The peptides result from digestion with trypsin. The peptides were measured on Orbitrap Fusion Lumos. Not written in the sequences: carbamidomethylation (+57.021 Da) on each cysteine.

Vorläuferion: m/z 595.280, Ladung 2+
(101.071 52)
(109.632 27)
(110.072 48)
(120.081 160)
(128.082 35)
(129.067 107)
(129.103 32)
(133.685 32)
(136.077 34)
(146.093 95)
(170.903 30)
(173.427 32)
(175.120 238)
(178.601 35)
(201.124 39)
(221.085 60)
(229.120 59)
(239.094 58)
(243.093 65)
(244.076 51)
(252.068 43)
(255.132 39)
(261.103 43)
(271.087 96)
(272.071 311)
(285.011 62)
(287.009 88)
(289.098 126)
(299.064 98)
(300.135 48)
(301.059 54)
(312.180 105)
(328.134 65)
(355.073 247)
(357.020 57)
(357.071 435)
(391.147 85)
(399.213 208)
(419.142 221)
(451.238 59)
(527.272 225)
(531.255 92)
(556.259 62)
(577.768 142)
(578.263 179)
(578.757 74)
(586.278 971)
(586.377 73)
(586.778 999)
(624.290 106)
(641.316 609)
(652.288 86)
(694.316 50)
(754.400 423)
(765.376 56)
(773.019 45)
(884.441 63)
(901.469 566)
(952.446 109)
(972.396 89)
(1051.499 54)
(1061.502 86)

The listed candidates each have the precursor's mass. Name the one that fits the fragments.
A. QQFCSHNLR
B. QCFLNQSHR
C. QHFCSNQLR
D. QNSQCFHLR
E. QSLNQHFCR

The answer is B.

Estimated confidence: near certain
Assigned peaks:
586.778,prec-H2O++ 13C
586.278,prec-H2O++
641.316,y5+
901.469,y7+
754.400,y6+
272.071,b2-NH3+
175.120,y1+
527.272,y4+
419.142,b3-NH3+
399.213,y3+
120.081,immonium F
289.098,b2+
624.290,y5-NH3+
312.180,y2+
271.087,b2-H2O+
531.255,y8++
1061.502,y8+
884.441,y7-NH3+
451.238,y7++
101.071,a1+
110.072,immonium H
261.103,a2+
255.132,y4-H2O++